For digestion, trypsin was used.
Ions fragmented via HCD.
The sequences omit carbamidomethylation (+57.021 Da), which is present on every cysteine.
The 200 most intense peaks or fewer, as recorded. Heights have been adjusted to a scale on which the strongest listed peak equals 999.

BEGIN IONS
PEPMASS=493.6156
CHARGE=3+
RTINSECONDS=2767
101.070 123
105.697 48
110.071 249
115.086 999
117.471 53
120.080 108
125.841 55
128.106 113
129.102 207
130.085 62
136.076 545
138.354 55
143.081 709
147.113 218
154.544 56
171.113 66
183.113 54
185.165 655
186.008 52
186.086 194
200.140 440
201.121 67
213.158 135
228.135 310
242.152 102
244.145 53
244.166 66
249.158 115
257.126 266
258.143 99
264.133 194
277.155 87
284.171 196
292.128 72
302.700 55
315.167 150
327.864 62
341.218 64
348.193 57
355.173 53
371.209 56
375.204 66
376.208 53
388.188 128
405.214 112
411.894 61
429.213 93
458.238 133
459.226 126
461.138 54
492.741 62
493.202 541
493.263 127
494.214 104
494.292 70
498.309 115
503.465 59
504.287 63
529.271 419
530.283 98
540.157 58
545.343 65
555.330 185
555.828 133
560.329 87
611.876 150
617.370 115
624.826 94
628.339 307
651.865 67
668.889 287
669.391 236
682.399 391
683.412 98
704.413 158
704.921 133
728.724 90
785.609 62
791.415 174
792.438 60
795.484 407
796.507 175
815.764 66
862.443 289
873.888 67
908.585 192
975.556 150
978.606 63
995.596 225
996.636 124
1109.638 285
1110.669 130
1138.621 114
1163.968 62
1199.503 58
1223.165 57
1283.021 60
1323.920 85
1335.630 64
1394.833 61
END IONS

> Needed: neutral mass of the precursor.
Applying (m/z − 1.00728) × 3 yields 1477.825 Da.

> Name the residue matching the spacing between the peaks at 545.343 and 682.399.
Observed 137.056, residue mass 137.059, matched to histidine (H).

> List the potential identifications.
- AANLNSIIHRLEK: probable

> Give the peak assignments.
immonium H 110.071
a2 115.086
y1-18 129.102
y1-17 130.085
b2 143.081
y1 147.113
b3 257.126
y2-18 258.143
internal LNS 315.167
internal NLNS 429.213
y8^2 498.309
y4 545.343
y9^2 555.330
y9^2+i 555.828
y10^2 611.876
y11^2 668.889
y11^2+i 669.391
y5 682.399
y12^2 704.413
y12^2+i 704.921
y6 795.484
y7 908.585
y8 995.596
y9 1109.638

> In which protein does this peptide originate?
Homeobox protein cut-like 1 (CUX1, P39880), residues 1481 to 1493.

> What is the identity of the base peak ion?
Identity of m/z 115.086: a2 - the first 2 residues (AA), charge 1+, minus CO.

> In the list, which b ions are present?
b2 and b3.

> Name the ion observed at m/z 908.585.
Ion: y7. m/z: 908.585. Corresponds to the last 7 residues (IIHRLEK), charge 1+.